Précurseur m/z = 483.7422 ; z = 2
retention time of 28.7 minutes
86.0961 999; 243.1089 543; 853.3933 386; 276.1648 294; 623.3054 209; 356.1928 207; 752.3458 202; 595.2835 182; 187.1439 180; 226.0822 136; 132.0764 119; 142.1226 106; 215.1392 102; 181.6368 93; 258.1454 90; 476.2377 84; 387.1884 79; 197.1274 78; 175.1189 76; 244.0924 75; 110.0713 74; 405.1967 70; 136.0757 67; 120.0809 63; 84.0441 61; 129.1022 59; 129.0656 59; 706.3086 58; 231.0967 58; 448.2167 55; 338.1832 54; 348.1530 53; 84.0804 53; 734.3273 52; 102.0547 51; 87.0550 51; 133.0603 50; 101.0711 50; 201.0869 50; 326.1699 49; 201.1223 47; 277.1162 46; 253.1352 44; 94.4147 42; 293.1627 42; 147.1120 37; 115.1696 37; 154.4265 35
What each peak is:
m/z 147.11: y1 +K
m/z 405.20: y3 +EE
m/z 476.24: y4 +A
m/z 623.31: y5 +F
m/z 752.35: y6 +E
m/z 853.39: y7 +T
m/z 215.14: b2 +IT
m/z 129.10: y1-H2O
m/z 258.15: y2-H2O
m/z 387.19: y3-H2O
m/z 734.33: y6-H2O
m/z 197.13: b2-H2O
m/z 326.17: b3-H2O
m/z 187.14: a2
m/z 201.09: internal AE
m/z 231.10: internal TE
m/z 277.12: internal EF
m/z 348.15: internal EFA
m/z 84.04: imm(E-H2O)
m/z 84.08: imm(K-NH3)
m/z 86.10: imm(L/I)
m/z 102.05: imm(E)
m/z 120.08: imm(F)
Interpretation: ITEFAEEK, almost certain
Modifications: none
Formula: C43H67N9O16
Monoisotopic mass: 965.4706 Da
Precursor mass error: -0.8 ppm
Explained intensity: 54%
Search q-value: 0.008

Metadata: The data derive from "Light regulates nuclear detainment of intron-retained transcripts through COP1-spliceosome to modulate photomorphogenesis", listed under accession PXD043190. Sample organism: Arabidopsis thaliana. Sample conditions: genotype: DCS3 overexpression (HA tag); treatment: immunoprecipitation bait DCS3 (HA tag). Enzymatic digestion was performed using trypsin. Setup: Orbitrap Fusion, HCD.